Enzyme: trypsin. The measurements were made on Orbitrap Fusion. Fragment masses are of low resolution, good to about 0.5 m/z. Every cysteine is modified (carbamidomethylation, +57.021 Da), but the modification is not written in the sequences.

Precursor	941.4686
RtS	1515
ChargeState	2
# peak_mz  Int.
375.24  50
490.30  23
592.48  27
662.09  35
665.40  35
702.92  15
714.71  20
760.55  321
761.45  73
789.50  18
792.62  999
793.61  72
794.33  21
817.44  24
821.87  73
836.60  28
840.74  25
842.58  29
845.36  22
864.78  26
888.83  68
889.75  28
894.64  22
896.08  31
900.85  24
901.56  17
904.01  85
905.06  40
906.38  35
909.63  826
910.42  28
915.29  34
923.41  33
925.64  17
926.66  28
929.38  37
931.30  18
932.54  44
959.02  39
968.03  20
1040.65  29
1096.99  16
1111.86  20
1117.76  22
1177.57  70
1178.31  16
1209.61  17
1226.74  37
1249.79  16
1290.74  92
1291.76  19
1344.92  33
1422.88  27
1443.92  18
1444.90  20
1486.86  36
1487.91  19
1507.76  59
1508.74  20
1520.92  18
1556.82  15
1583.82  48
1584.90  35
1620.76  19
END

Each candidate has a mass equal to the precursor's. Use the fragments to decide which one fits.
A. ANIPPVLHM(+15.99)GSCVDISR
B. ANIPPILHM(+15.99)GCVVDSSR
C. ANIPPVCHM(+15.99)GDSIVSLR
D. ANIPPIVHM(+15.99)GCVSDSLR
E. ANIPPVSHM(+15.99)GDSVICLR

Pick A, ANIPPVLHM(+15.99)GSCVDISR.

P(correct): 99%
Assignments:
375.24	y3
490.30	y4
1040.65	y9
1177.57	y10
1290.74	y11
1486.86	y13
1583.82	y14
792.62	y14(2+)
592.48	b6
842.58	b8
1507.76	b14
1620.76	b15
932.54	prec-H2O(2+)
1291.76	y11+i
1487.91	y13+i
1508.74	b14+i
1584.90	y14+i